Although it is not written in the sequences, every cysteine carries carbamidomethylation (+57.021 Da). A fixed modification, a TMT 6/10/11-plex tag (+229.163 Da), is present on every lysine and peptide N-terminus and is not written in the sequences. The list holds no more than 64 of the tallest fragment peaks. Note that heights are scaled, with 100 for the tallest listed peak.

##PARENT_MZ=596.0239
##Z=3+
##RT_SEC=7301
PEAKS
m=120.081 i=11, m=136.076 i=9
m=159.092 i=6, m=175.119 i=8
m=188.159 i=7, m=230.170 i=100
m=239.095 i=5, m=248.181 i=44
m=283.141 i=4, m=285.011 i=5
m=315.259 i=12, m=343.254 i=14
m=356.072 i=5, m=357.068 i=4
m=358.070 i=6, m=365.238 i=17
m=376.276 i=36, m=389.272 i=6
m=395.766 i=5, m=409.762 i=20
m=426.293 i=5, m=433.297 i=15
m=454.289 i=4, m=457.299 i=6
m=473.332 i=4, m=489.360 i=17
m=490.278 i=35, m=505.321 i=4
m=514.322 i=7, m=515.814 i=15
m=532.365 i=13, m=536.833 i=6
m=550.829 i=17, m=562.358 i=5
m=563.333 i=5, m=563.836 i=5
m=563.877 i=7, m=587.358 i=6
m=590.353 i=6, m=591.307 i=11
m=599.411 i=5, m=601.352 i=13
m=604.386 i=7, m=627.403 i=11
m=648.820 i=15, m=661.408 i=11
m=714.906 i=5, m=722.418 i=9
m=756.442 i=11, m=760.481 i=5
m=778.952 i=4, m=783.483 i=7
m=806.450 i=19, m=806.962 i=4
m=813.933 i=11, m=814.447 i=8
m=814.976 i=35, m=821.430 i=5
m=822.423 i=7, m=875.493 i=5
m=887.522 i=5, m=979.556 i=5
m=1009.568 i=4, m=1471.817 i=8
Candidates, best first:
* LNGLENRVEVGK, probability 0.99
Modifications: only the fixed ones
Chemical formula: C72[13C]8H138N20[15N]2O23
Monoisotopic mass: 1785.0514 Da
Precursor error: -0.9 ppm
Matched intensity: 39%
Backbone bonds with an ion: 10 of 11
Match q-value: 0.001
Protein match: Filamin-B (FLNB, O75369)
Neutral mass: 1785.050 Da
Stretches of unproven order: N6-R7
Peaks accounted for: cleaved tag at 230.170; a1 at 315.259; b1 at 343.254; y1 at 376.276; y2 at 433.297; b2 at 457.299; b3 at 514.322; y7++ at 515.814; y3 at 532.365; b8++ at 563.333; b8++ isotope at 563.836; prec-NH3+++ at 590.353; a4 at 599.411; b4 at 627.403; y4 at 661.408; y11++ at 722.418; b5 at 756.442; y5 at 760.481; b7-NH3 at 1009.568

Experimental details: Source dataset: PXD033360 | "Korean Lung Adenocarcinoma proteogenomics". Organism of origin: Homo sapiens. Sample details: material: lung tissue; clinical group: never-smoker lung adenocarcinoma without EGFR or ALK alteration; extract: tryptic peptides, high-pH reversed-phase fraction, global proteome; fraction: 2. Proteolysis was carried out with trypsin. The peptide ions were fragmented by HCD; the mass spectrometer was Q Exactive.